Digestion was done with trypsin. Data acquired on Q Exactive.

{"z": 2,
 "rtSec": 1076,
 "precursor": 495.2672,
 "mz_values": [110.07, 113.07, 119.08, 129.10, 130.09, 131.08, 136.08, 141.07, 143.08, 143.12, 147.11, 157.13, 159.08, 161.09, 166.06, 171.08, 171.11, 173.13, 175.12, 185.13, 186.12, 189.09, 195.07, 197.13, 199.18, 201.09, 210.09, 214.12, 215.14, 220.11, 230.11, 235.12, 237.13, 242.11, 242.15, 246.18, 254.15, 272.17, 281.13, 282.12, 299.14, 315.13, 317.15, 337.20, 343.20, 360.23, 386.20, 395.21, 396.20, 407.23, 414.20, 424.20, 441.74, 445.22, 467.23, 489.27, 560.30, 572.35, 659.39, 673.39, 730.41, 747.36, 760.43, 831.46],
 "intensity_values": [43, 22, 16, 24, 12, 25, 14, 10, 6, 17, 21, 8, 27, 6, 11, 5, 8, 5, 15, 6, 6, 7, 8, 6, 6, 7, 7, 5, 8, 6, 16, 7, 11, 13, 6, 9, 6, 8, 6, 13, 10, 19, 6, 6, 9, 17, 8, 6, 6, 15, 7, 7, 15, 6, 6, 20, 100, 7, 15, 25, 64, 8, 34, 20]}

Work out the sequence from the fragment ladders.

A precursor at m/z 495.2672 with charge 2+ means a neutral mass of 988.520 Da.

y ladder, starting at 19.018 for water plus a proton, read from the C-terminus:
y1 147.11: +128.09 = K
y2 246.18: +99.07 = V
y3 360.23: +114.05 = N
y4 489.27: +129.04 = E
y5 560.30: +71.03 = A
y6 673.39: +113.09 = L/I
y7 730.41: +57.02 = G
y8 831.46: +101.05 = T
From the last y ion up to MH+: 158.07 = possibly A + S, or G + T (order not shown)

With a proton (1.007) as the starting point, the b ladder from the N-terminus reads:
b2 159.08: +158.07 = possibly A + S, or G + T (order not shown)
b4 317.15: +158.07 = possibly A + S, or G + T (order not shown)

These singly charged ions give only part of the sequence: [gap 158.07]TGLAENVK. Any L could be I.

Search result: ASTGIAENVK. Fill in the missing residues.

AS weighs 158.069, for the gap of 158.07.
Total: 988.519 Da calculated, 988.520 Da from the precursor.

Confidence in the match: high
Fragment matches: y1-H2O 129.10, y1-NH3 130.09, a2 131.08, b2-H2O 141.07, internal GI-CO 143.12, y1 147.11, internal IA-CO 157.13, b2 159.08, internal ST-CO 161.09, internal ST-H2O 171.08, internal GI 171.11, internal IA 185.13, internal NV-CO 186.12, internal ST 189.09, internal AE 201.09, internal NV 214.12, b3-H2O 242.11, internal GIA 242.15, y2 246.18, b4-H2O 299.14, internal AEN 315.13, b4 317.15, y6++ 337.20, y3-NH3 343.20, y3 360.23, y8-H2O++ 407.23, internal AENV 414.20, y4 489.27, y5 560.30, y6 673.39, y7 730.41, y8 831.46